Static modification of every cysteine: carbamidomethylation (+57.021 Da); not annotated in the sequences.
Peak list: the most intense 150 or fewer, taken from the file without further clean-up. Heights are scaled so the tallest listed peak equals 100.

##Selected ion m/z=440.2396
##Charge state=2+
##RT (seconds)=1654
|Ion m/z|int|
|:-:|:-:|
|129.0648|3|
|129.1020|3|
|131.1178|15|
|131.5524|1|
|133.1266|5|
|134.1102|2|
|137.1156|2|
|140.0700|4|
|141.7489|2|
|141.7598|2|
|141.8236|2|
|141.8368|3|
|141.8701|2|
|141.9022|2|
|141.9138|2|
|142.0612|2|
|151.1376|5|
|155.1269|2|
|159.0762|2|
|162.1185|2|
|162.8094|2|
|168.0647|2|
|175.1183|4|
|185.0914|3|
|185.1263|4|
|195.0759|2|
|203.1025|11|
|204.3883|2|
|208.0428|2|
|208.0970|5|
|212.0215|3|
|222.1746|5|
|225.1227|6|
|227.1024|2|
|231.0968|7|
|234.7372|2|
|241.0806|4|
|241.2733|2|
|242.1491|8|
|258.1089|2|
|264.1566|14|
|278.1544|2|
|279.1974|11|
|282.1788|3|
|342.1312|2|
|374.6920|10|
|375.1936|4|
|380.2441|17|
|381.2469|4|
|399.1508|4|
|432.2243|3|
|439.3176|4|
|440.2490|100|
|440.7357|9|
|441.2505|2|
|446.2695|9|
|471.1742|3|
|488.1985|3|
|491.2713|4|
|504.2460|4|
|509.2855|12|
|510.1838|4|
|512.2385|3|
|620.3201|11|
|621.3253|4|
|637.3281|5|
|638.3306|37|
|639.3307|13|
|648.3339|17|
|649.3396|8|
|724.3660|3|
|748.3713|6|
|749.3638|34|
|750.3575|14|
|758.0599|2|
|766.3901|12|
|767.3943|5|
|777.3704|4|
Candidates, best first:
1) LQEETGAK[Label:2H(4)] (99%)
Modified residues: a SILAC label on K8
Formula: C36H58[2H]4N10O15
Mass error: -0.1 ppm
Matched intensity: 44%
Assigned peaks: 151.1376 -> y1 +K[Label:2H(4)] | 222.1746 -> y2 +A | 279.1974 -> y3 +G | 380.2441 -> y4 +T | 509.2855 -> y5 +E | 638.3306 -> y6 +E | 766.3901 -> y7 +Q | 242.1491 -> b2 +LQ | 133.1266 -> y1-H2O | 134.1102 -> y1-NH3 | 491.2713 -> y5-H2O | 620.3201 -> y6-H2O | 748.3713 -> y7-H2O | 749.3638 -> y7-NH3 | 374.6920 -> y7-H2O^2+ | 225.1227 -> b2-NH3 | 129.0648 -> int(GA) | 159.0762 -> int(TG) | 203.1025 -> int(ET-CO) | 231.0968 -> int(ET) | 258.1089 -> int(QE) | 488.1985 -> int(QEET) | 375.1936 -> y7-H2O^2+ isotope | 381.2469 -> y4 isotope | 621.3253 -> y6-H2O isotope | 639.3307 -> y6 isotope | 767.3943 -> y7 isotope

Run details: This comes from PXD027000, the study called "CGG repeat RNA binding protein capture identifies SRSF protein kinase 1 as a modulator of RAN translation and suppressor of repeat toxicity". Sample from Homo sapiens. The sample: strain: HEK293T; material: cells; extract: FLAG pull-down of PP7-tagged RNA. For digestion, trypsin was used. Which instrument and fragmentation? Orbitrap Fusion and HCD.